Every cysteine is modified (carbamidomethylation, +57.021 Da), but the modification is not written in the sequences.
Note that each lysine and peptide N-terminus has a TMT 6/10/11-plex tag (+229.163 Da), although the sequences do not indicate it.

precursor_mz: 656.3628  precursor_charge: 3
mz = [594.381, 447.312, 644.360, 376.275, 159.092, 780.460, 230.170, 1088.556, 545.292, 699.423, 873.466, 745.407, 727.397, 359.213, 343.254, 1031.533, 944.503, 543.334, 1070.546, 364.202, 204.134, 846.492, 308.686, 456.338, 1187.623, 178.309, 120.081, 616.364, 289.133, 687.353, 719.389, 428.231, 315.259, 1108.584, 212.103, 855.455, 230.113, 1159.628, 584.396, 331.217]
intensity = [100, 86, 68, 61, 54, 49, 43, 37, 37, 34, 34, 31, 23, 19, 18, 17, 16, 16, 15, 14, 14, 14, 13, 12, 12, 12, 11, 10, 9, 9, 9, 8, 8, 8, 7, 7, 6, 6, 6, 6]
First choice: EWVTQASGVWFAK
Estimated confidence: 99%
Mods: only the fixed ones | Molecular formula: C88[13C]8H141N19[15N]2O23 | Monoisotopic mass: 1966.0718 Da | Error: -2.7 ppm | Explained intensity: 79% | Bonds covered: 12 of 12 | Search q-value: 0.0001 | From protein: Carboxypeptidase A1 (Cpa1, Q7TPZ8) | Observed mass: 1966.067 Da | Order not shown by the fragments: none
Annotation:
imm F 120.081
imm W 159.092
int TQ-H2O 212.103
int TQ 230.113
tag ion 230.170
a1 331.217
b1 359.213
y1 376.275
y2 447.312
b2 545.292
y3 594.381
a3 616.364
b3 644.360
b4-H2O 727.397
b4 745.407
y4 780.460
b5-H2O 855.455
b5 873.466
b6 944.503
b7 1031.533
b8-H2O 1070.546
b8 1088.556
a9 1159.628
b9 1187.623

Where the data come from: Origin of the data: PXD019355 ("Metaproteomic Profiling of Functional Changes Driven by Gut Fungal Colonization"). The sample derives from Mus musculus. Sample details: material: jejunal tissue. For digestion, trypsin was used. Instrument and fragmentation method: Orbitrap Fusion Lumos, HCD.